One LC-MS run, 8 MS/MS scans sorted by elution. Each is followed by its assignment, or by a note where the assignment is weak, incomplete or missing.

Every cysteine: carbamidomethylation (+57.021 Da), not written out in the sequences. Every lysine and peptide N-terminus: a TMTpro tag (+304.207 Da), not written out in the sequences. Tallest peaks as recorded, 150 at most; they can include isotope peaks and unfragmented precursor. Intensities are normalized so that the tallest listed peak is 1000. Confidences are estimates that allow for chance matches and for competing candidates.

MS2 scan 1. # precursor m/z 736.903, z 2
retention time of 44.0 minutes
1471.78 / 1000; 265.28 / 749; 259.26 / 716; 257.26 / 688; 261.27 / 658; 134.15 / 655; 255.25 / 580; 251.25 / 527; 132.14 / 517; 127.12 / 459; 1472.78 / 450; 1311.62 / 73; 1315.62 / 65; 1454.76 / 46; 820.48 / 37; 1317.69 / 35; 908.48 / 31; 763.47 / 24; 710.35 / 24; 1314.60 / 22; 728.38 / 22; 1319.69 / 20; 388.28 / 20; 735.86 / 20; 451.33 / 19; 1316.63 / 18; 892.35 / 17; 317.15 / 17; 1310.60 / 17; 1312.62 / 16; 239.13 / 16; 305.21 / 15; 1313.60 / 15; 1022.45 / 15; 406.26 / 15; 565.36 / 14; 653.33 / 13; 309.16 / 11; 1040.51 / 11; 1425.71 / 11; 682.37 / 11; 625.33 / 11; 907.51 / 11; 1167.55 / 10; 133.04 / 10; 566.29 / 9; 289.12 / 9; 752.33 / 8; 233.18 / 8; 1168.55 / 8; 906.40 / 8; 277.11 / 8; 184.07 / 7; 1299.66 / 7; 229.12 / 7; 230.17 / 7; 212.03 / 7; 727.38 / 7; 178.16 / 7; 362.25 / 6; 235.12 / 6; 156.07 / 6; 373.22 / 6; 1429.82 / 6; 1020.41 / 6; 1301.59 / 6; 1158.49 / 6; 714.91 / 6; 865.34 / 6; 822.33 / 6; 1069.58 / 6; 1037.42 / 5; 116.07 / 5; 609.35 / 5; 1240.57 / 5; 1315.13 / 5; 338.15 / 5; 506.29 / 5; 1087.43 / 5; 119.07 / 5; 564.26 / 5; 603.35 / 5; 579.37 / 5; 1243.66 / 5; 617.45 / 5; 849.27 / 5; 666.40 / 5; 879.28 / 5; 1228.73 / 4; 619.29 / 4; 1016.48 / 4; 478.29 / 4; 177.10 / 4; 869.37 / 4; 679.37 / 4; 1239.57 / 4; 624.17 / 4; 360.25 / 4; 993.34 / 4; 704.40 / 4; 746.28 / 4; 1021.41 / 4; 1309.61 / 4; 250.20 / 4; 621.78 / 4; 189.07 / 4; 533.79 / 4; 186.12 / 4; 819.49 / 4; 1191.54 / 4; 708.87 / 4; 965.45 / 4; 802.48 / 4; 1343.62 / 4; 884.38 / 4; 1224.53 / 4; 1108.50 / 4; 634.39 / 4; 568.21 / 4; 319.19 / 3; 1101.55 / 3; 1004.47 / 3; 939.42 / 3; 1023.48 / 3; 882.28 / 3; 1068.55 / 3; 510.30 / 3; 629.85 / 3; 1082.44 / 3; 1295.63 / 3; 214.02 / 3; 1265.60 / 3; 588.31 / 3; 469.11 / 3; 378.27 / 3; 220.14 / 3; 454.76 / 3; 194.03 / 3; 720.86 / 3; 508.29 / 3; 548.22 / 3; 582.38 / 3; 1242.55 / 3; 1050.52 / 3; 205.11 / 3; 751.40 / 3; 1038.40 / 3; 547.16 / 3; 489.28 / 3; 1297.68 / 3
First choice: TCSGPTNK
Confidence: 0.90
Chemical formula: C49[13C]14H107N13[15N]4O20S; Bonds covered: 6 of 7; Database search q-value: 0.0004
Marked peaks:
127.12 → reporter
132.14 → reporter
134.15 → reporter
305.21 → intact tag
378.27 → a_1
406.26 → b_1
451.33 → y_1
565.36 → y_2
566.29 → b_2
625.33 → a_3
653.33 → b_3
710.35 → b_4
728.38 → p-17(2+)
763.47 → y_4
802.48 → y_5-18
820.48 → y_5
907.51 → y_6
1004.47 → b_7-18
1050.52 → y_7-17

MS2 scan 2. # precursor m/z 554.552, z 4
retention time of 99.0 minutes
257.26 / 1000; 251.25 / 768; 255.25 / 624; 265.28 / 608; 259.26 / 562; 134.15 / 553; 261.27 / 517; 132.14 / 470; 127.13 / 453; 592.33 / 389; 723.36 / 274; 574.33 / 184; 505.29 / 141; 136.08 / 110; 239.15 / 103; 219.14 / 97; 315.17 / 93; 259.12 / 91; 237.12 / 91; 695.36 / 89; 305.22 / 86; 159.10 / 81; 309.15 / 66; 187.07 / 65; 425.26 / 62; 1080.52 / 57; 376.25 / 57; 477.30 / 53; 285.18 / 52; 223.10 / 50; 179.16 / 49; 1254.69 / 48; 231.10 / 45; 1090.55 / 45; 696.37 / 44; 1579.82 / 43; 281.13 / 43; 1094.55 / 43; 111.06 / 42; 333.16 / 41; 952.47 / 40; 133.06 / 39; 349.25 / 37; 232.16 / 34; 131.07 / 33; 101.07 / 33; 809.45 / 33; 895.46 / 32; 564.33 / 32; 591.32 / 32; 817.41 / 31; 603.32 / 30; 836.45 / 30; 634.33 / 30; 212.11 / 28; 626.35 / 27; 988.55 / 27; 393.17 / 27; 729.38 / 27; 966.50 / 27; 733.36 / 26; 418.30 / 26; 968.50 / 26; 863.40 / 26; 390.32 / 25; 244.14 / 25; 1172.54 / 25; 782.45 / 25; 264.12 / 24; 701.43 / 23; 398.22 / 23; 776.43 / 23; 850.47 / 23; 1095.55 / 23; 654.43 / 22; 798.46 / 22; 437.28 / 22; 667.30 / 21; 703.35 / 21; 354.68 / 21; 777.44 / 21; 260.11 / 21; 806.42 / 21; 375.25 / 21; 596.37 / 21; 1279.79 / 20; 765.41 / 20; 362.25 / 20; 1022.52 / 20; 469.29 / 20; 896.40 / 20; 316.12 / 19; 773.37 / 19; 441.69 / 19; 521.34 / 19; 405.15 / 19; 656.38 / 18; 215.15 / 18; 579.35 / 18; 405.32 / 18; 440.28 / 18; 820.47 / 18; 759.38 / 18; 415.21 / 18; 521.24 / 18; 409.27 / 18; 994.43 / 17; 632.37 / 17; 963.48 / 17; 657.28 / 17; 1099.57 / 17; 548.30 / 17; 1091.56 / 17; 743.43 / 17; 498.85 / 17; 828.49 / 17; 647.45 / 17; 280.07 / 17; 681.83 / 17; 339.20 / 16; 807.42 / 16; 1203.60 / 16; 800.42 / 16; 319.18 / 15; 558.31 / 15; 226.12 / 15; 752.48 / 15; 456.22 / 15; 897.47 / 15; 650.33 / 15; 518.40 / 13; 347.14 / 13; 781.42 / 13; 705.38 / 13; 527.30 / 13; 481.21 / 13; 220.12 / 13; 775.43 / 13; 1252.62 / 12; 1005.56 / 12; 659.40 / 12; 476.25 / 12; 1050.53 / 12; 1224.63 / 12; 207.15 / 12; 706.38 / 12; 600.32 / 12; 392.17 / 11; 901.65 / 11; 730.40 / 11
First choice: AESMLQQADKLGCR
Confidence: 0.90
Chemical formula: C80[13C]14H161N23[15N]4O29S2; Bonds covered: 7 of 13; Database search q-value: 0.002
Marked peaks:
101.07 → immonium Q
127.13 → reporter
132.14 → reporter
134.15 → reporter
376.25 → b_1
392.17 → y_3
469.29 → y_5(2+)
477.30 → a_2
505.29 → b_2
564.33 → a_3
592.33 → b_3
723.36 → b_4
836.45 → b_5

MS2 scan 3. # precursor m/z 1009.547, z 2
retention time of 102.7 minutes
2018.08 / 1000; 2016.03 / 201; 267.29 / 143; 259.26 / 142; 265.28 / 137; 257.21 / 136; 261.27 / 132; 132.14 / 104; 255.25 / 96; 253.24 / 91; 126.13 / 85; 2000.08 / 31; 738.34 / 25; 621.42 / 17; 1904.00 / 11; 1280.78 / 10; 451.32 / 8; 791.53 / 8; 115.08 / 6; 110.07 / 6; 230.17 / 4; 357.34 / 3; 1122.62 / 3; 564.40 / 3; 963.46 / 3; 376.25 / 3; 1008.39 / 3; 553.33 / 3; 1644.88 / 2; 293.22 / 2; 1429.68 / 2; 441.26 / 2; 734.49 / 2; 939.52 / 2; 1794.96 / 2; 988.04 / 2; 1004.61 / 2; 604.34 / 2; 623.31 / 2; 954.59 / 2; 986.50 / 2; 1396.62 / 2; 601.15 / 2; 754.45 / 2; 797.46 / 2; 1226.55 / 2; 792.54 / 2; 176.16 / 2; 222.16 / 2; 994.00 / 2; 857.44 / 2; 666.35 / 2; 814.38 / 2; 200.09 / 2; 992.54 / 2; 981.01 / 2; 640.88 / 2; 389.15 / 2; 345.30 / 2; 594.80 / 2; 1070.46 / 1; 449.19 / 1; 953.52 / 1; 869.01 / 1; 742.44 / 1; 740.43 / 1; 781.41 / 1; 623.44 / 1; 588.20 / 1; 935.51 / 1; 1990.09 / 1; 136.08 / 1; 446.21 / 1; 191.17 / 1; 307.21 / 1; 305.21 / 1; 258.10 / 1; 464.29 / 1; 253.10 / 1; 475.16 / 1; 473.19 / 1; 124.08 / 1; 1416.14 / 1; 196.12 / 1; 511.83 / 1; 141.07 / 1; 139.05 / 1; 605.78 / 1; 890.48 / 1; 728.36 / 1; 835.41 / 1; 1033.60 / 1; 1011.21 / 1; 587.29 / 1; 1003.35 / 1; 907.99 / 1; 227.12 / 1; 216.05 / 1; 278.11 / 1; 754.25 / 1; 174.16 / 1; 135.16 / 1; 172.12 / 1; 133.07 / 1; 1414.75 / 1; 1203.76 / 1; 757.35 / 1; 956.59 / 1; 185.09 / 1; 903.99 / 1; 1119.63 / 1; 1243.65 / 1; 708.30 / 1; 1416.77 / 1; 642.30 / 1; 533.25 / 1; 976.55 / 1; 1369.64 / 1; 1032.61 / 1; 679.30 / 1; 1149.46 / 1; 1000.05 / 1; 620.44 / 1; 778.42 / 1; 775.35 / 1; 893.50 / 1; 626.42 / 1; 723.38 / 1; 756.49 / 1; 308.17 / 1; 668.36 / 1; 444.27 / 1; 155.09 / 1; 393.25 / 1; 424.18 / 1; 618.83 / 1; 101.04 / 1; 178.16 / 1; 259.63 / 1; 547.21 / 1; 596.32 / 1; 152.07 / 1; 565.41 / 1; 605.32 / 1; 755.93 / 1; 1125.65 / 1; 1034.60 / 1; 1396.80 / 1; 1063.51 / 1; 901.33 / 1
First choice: ASCDPQTYGIGLK
Confidence: 0.60
Next best: something else 0.40
Marked peaks:
126.13 → reporter
132.14 → reporter
135.16 → reporter
305.21 → intact tag
376.25 → b_1
451.32 → y_1
564.40 → y_2
621.42 → y_3
623.31 → b_3
640.88 → y_9(2+)
738.34 → b_4
778.42 → y_11(2+)
791.53 → y_5
835.41 → b_5
954.59 → y_6
963.46 → b_6
2018.08 → p

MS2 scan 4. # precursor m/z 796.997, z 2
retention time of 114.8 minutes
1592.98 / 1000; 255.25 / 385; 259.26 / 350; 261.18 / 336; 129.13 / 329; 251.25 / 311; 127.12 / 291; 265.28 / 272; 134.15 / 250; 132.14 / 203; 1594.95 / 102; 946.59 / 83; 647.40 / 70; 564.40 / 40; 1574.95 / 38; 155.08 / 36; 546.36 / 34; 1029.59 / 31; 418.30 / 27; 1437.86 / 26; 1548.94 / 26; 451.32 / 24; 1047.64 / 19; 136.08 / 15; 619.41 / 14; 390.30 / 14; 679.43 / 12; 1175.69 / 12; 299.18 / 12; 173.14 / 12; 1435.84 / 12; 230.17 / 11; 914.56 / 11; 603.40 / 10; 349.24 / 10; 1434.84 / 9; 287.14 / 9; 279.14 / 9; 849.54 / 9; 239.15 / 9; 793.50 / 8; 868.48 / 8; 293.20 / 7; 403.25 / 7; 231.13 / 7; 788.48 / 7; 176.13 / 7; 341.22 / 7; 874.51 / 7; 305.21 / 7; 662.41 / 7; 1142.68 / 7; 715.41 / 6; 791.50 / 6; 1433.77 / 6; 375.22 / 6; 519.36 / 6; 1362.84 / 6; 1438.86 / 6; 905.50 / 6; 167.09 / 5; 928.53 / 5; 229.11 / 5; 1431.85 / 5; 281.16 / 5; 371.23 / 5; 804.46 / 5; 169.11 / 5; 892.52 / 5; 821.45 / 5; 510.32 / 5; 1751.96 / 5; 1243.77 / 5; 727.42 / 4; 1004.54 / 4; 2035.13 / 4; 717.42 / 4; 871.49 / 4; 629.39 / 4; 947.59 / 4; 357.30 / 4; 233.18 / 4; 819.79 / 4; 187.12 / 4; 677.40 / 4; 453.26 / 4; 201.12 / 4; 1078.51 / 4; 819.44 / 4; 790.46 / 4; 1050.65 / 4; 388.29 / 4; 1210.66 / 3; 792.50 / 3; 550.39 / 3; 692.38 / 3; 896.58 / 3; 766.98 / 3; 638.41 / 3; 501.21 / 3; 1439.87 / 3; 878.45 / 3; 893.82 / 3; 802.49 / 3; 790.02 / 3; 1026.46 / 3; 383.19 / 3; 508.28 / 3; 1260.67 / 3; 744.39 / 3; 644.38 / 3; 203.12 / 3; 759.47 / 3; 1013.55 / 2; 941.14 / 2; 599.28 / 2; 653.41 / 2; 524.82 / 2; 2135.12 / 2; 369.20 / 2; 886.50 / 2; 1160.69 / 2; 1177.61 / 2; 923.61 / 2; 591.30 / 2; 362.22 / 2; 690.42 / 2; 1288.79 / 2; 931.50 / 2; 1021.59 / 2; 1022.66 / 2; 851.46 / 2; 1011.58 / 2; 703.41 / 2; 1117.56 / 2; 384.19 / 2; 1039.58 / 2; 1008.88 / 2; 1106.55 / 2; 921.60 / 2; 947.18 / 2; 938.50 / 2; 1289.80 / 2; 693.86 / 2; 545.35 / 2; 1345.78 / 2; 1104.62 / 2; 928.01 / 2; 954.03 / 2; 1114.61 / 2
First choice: LQTPGLDLK
Confidence: 0.90
Chemical formula: C60[13C]14H127N13[15N]4O20; Bonds covered: 7 of 8; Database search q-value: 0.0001
Marked peaks:
127.12 → reporter
129.13 → reporter
132.14 → reporter
134.15 → reporter
390.30 → a_1
418.30 → b_1
451.32 → y_1
546.36 → b_2
564.40 → y_2
619.41 → a_3
629.39 → b_3-18
647.40 → b_3
662.41 → y_3-17
679.43 → y_3
727.42 → b_4-17
788.48 → p-17(2+)
849.54 → y_5
914.56 → b_6
946.59 → y_6
947.59 → y_6 isotope
1011.58 → b_7-18
1029.59 → b_7
1047.64 → y_7
1142.68 → b_8
1175.69 → y_8
1592.98 → p

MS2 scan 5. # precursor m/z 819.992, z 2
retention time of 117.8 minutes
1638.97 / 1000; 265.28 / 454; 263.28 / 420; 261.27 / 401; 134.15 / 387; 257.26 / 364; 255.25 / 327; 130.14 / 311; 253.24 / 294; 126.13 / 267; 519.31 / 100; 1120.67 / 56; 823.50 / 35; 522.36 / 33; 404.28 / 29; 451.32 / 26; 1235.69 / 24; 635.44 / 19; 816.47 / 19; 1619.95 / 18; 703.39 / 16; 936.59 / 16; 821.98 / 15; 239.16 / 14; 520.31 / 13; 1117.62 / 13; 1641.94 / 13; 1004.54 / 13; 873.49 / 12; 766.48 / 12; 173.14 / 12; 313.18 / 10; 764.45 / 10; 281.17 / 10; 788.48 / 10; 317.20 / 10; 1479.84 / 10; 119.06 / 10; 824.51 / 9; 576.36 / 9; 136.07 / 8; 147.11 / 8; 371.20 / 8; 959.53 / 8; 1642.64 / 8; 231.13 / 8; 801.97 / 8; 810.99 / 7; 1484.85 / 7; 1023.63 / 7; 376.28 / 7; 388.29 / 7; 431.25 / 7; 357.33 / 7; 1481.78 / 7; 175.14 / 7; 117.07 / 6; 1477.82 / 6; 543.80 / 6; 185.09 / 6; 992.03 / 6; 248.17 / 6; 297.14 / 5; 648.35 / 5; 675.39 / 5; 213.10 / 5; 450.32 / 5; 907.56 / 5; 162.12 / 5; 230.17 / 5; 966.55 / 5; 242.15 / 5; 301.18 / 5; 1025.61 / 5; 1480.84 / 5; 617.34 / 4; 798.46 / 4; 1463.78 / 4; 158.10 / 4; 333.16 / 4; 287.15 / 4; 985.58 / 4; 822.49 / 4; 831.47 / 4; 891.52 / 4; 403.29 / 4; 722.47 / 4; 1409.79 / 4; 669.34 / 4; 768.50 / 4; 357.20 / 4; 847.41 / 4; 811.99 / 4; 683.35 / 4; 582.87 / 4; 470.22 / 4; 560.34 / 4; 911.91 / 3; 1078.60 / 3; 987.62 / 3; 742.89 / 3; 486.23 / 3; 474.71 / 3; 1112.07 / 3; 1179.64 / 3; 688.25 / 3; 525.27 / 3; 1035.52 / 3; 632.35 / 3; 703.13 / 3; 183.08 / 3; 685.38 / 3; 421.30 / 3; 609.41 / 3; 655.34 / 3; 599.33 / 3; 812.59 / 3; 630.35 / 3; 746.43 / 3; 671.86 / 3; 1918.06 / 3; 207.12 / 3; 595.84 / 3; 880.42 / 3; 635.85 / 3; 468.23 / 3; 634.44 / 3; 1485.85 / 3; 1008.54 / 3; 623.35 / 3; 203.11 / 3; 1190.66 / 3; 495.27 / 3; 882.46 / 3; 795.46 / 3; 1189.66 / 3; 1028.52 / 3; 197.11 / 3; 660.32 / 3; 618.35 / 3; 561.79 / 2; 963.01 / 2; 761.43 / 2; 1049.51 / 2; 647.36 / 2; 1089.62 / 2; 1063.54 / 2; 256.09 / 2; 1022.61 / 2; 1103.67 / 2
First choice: VDPSLGMIAK
Confidence: 0.90
Chemical formula: C61[13C]14H129N13[15N]4O20S; Bonds covered: 9 of 9; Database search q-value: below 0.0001
Marked peaks:
126.13 → reporter
130.14 → reporter
134.15 → reporter
376.28 → a_1
404.28 → b_1
451.32 → y_1
519.31 → b_2
520.31 → b_2 isotope
522.36 → y_2
635.44 → y_3
675.39 → a_4
685.38 → b_4-18
703.39 → b_4
766.48 → y_4
788.48 → a_5
798.46 → b_5-18
810.99 → p-18(2+)
816.47 → b_5
823.50 → y_5
824.51 → y_5 isotope
873.49 → b_6
936.59 → y_6
1004.54 → b_7
1023.63 → y_7
1089.62 → a_8
1117.62 → b_8
1120.67 → y_8
1235.69 → y_9
1638.97 → p

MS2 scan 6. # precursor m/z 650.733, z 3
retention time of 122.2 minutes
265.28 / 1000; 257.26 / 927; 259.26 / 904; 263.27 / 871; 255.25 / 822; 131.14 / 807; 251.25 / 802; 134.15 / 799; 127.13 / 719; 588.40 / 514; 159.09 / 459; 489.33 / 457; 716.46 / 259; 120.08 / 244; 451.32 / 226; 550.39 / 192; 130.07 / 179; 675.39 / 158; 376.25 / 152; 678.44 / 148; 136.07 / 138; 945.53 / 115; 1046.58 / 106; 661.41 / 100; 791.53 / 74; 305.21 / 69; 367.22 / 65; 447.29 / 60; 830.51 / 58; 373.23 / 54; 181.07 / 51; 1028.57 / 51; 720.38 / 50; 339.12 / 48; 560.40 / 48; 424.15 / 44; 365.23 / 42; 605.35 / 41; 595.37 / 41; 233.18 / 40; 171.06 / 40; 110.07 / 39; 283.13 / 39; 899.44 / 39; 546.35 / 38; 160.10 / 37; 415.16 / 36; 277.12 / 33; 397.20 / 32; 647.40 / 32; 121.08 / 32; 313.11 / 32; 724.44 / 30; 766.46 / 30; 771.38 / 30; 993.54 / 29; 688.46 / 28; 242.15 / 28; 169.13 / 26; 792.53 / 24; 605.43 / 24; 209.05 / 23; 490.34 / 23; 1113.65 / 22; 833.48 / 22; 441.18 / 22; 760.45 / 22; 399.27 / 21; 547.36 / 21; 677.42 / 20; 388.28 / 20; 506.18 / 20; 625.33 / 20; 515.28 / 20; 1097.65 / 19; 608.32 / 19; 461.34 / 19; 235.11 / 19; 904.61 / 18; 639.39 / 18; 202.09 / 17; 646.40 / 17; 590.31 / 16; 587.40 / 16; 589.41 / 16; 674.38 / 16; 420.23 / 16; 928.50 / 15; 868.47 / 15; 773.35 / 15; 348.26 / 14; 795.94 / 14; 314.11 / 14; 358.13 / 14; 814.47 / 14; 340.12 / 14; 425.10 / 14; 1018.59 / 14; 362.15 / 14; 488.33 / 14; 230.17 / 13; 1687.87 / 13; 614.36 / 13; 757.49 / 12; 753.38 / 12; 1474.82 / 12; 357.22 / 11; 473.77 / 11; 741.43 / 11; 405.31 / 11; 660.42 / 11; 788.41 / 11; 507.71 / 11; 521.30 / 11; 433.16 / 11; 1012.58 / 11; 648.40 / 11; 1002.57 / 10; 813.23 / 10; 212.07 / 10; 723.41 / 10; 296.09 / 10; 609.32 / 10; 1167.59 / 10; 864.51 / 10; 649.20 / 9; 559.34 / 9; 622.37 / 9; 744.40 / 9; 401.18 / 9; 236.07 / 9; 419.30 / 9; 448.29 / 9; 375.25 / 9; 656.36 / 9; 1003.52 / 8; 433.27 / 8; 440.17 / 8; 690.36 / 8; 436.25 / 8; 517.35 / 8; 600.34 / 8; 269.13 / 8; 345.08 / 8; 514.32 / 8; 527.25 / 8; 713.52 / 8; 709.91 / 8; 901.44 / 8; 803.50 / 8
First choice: ALVQNDTLLQVK
Confidence: 0.99
Chemical formula: C75[13C]14H154N18[15N]4O25; Bonds covered: 11 of 11; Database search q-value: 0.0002
Marked peaks:
127.13 → reporter
131.14 → reporter
134.15 → reporter
305.21 → intact tag
348.26 → a_1
376.25 → b_1
451.32 → y_1
461.34 → a_2
489.33 → b_2
490.34 → b_2 isotope
550.39 → y_2
560.40 → a_3
588.40 → b_3
589.41 → b_3 isotope
661.41 → y_3-17
678.44 → y_3
688.46 → a_4
716.46 → b_4
791.53 → y_4
792.53 → y_4 isotope
830.51 → b_5
904.61 → y_5
928.50 → b_6-17
945.53 → b_6
1028.57 → b_7-18
1046.58 → b_7

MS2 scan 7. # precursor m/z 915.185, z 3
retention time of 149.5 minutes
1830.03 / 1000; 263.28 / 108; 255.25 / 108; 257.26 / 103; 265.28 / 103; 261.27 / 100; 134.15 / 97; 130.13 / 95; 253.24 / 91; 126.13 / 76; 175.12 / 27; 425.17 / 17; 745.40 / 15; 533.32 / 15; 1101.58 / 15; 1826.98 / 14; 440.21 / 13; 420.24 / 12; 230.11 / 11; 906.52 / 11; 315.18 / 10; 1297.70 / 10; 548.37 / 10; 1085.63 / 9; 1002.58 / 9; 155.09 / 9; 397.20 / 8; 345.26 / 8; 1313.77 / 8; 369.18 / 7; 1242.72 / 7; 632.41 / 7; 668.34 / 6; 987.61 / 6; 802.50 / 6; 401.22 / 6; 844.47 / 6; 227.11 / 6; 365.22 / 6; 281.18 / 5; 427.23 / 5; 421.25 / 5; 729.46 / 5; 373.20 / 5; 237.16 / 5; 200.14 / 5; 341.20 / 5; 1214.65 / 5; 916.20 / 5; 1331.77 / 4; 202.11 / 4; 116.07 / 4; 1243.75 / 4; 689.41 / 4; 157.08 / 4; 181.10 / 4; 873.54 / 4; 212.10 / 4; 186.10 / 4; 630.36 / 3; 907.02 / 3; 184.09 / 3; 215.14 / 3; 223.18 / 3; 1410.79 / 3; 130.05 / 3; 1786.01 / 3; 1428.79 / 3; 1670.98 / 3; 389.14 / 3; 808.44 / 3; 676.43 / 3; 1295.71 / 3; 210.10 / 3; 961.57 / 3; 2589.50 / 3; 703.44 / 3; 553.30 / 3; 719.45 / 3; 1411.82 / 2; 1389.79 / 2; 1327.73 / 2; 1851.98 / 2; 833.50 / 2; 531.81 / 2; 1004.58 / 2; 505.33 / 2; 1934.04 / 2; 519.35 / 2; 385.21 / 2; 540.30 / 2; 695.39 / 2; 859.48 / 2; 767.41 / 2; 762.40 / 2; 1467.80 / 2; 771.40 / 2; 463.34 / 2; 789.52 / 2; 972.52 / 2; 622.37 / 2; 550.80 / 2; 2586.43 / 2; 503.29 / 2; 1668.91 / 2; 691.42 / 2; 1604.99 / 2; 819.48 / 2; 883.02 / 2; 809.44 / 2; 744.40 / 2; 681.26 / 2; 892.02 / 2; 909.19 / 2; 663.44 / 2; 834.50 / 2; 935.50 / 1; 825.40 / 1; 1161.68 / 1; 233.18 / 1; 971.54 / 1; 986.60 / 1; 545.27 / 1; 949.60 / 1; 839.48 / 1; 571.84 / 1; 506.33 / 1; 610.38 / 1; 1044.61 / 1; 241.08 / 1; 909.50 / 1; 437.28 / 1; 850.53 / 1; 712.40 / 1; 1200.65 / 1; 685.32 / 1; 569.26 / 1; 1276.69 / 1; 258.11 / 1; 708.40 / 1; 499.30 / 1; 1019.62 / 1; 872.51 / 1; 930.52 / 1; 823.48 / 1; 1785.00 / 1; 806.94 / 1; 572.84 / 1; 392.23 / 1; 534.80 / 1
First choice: GVIDLAEVETVAPGTPTIGAPK
Confidence: 0.60
Next best: PTQNSVRSLRGLGLSPDLIVCR as its M+1 isotope 0.15; something else 0.25
Marked peaks for the first candidate:
126.13 → reporter
130.13 → reporter
134.15 → reporter
437.28 → y_6-17(2+)
548.37 → y_2
676.43 → y_4
689.41 → b_4
789.52 → y_5
802.50 → b_5
873.54 → b_6
909.19 → p-18(3+)
971.54 → y_17(2+)
987.61 → y_7
1002.58 → b_7
1242.72 → y_10
1313.77 → y_11
Likely interfering peptide: DLPDVQELITQVR (2+), giving y_1 175.12, y_4 503.29, b_2 533.32, y_6 729.46, b_4 745.40, b_5 844.47, y_9 1085.63, b_7 1101.58, y_10 1200.65, y_12 1410.79, b_10 1428.79

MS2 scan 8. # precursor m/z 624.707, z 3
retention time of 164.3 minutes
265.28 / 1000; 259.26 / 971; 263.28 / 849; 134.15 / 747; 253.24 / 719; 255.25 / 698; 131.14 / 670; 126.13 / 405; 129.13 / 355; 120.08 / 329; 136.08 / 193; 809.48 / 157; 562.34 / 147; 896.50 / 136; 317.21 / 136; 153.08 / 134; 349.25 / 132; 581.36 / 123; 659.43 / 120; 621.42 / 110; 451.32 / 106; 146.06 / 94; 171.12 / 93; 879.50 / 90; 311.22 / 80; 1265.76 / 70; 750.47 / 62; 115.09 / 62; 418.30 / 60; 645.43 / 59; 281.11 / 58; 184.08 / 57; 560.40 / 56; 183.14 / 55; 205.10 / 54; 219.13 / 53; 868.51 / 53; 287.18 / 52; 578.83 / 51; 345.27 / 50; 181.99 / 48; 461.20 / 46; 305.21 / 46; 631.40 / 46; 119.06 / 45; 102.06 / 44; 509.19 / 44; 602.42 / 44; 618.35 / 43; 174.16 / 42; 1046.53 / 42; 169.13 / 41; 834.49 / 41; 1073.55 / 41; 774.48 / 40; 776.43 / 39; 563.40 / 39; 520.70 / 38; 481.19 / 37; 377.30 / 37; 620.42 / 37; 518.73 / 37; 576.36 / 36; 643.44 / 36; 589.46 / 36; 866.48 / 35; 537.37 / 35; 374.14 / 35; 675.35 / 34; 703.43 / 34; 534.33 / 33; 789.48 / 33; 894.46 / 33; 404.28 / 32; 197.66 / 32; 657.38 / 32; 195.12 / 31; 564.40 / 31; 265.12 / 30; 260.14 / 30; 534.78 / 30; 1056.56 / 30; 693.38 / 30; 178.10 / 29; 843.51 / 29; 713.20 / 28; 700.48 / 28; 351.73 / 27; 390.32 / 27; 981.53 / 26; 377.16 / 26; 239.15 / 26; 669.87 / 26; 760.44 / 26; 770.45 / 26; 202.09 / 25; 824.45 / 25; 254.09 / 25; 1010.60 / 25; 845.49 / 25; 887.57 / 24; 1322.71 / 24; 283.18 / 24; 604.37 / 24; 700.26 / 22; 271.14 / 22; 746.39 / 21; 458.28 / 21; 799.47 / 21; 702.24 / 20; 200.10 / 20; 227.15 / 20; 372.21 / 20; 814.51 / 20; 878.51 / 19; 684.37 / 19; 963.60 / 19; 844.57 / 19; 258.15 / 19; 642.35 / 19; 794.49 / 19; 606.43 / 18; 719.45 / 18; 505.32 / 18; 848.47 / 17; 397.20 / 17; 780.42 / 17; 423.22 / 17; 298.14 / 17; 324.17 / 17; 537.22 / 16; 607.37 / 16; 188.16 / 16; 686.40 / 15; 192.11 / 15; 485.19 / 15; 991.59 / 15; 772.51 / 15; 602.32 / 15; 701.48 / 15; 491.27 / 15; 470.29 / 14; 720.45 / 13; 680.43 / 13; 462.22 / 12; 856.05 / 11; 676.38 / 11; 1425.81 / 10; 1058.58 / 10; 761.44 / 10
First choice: IYVESILEGIK
Confidence: 0.90
Chemical formula: C75[13C]14H148N14[15N]4O24; Bonds covered: 8 of 10; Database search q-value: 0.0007
Marked peaks:
102.06 → immonium E
126.13 → reporter
129.13 → reporter
131.14 → reporter
134.15 → reporter
136.08 → immonium Y
305.21 → intact tag
311.22 → y_3(2+)
418.30 → b_1
451.32 → y_1
581.36 → b_2
621.42 → y_3
680.43 → b_3
750.47 → y_4
809.48 → b_4
868.51 → a_5
878.51 → b_5-18
896.50 → b_5
991.59 → b_6-18

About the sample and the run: The sample under study is from Cricetulus griseus. The sample: run type: fraction series; strain: CHO-K1 GS; material: cells; extract: tryptic peptides, high pH reversed-phase fraction; fraction: fraction 3. The protein sample was treated with trypsin for digestion. Instrument used: timsTOF Pro.